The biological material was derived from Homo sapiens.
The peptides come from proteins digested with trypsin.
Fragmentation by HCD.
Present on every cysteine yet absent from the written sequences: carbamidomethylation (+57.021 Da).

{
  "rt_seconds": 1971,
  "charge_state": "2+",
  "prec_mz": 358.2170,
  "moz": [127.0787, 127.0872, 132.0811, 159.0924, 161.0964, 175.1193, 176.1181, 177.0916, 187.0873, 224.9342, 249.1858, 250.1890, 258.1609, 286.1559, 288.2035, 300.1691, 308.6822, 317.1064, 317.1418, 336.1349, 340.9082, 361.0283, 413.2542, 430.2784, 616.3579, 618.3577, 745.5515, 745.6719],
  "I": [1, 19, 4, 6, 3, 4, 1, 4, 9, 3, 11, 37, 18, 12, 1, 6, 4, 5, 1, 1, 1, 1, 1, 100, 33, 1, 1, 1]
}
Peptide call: VWAAIR (prob. 0.45); or VWAALR (prob. 0.45)
Precursor neutral mass: 714.419 Da
Fragment annotation, assuming the first:
| m/z | ion |
|---|---|
| 175.1193 | y1 |
| 288.2035 | y2 |
| 430.2784 | y4 |
| 616.3579 | y5 |
| 308.6822 | y5++ |
| 286.1559 | b2 |
| 413.2542 | y4-NH3 |
| 300.1691 | y5-NH3++ |
| 258.1609 | a2 |
| 159.0924 | immonium W |